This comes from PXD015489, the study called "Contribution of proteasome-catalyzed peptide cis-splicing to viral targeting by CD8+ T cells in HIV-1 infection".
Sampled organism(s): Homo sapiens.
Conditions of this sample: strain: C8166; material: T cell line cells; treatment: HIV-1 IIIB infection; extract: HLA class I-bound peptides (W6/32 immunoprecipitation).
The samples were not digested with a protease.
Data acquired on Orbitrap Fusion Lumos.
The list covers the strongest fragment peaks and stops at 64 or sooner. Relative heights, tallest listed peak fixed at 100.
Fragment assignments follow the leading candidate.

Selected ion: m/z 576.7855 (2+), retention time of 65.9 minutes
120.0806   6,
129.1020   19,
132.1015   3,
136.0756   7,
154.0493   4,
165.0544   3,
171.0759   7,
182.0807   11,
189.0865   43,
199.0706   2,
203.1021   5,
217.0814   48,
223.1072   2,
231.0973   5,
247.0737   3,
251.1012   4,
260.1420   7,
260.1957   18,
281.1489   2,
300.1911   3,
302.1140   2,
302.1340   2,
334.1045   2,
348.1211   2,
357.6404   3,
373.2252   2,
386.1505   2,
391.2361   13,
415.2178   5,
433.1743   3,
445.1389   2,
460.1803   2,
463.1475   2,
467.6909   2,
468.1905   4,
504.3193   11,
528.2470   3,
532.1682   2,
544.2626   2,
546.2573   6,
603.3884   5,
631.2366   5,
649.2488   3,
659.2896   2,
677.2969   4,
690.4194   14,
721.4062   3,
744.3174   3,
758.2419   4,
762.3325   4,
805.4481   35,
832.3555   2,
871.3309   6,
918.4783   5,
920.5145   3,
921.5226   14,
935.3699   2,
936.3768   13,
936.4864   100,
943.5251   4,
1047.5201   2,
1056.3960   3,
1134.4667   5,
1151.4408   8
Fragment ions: y1 at 132.10, y2 at 260.20, y3 at 391.24, y4 at 504.32, y5 at 603.39, y6 at 690.42, y7 at 805.45, y8 at 936.49, b2 at 217.08, b3 at 348.12, b4 at 463.15, b6 at 649.25, b7 at 762.33, y3-H2O at 373.23, y8-H2O at 918.48, y9-H2O at 1047.52, b2-H2O at 199.07, b4-H2O at 445.14, b5-H2O at 532.17, b6-H2O at 631.24, b7-H2O at 744.32, a2 at 189.09, int(MD) at 247.07, int(MK) at 260.14, int(SVL) at 300.19, int(DSV) at 302.13, int(MDS) at 334.10, int(DSVL) at 415.22, int(MDSV) at 433.17
Ranking:
- SEMDSVLMKI (confidence 99%)
PTMs: none
Molecular formula: C48H85N11O17S2
Mass error: -0.2 ppm
Cleavages seen: 8 of 9
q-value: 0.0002
Protein match: GPI ethanolamine phosphate transferase 2, catalytic subunit (PIGG, Q5H8A4)
Residues: 237-246
Organism: Homo sapiens
Measured neutral mass: 1151.556 Da
Stretches of unproven order: S1-E2